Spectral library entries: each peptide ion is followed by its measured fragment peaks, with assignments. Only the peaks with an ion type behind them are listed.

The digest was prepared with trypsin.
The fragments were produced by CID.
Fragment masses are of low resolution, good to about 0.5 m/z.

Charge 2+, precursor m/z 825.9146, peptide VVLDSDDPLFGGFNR
493.1 : 14% (y4+); 550.0 : 100% (y5+); 697.1 : 54% (y6+); 698.1 : 27% (y6+ M+1);
726.8 : 99% (y13++); 744.1 : 42% (b7+); 745.1 : 16% (b7+ M+1); 907.2 : 61% (y8+);
908.2 : 39% (y8+ M+1); 954.2 : 22% (b9+); 1101.3 : 47% (b10+); 1102.3 : 32% (b10+ M+1);
1224.2 : 14% (y11+)
Confidence in the match: strong, 90%

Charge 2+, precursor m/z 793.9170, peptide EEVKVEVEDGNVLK
530.2 : 19% (y5+); 567.1 : 28% (b5-H2O+); 585.2 : 15% (b5+); 615.3 : 22% (y11++);
664.8 : 60% (y12++); 697.0 : 15% (b6-NH3+); 774.2 : 22% (y7+); 784.9 : 100% (parent-H2O++);
873.2 : 19% (y8+); 1002.2 : 40% (y9+); 1003.3 : 30% (y9+ M+1); 1057.2 : 10% (b9+);
1101.3 : 28% (y10+); 1102.2 : 25% (y10+ M+1)
Confidence in the match: very strong, 99%

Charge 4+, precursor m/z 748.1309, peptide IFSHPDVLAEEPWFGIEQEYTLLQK
388.2 : 19% (y3+); 501.2 : 14% (y4+); 576.2 : 14% (y9++); 602.2 : 17% (y5+);
619.8 : 100% (b11++); 734.9 : 14% (y12++); 765.2 : 25% (y6+); 796.4 : 16% (b7+);
835.0 : 25% (b14++); 876.4 : 65% (y14++); 877.2 : 80% (y7-NH3+); 878.3 : 19% (y7-NH3+ M+1);
919.8 : 15% (b16++); 940.9 : 13% (y15++); 984.4 : 14% (b17++); 1005.3 : 25% (y16++ or y8-NH3+);
1113.0 : 26% (b19++)
Confidence in the match: very strong, 99%

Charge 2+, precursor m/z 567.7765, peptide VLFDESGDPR
185.2 : 8% (a2+); 213.1 : 14% (b2+); 272.1 : 100% (y2+); 444.1 : 9% (y4+);
461.6 : 19% (y8++); 475.2 : 9% (b4+); 531.1 : 13% (y5+); 558.3 : 57% (parent-H2O++);
660.0 : 10% (y6+); 730.0 : 8% (b7-H2O+); 775.1 : 12% (y7+); 863.1 : 79% (b8+);
864.1 : 36% (b8+ M+1); 922.1 : 48% (y8+)
Confidence in the match: very strong, 99%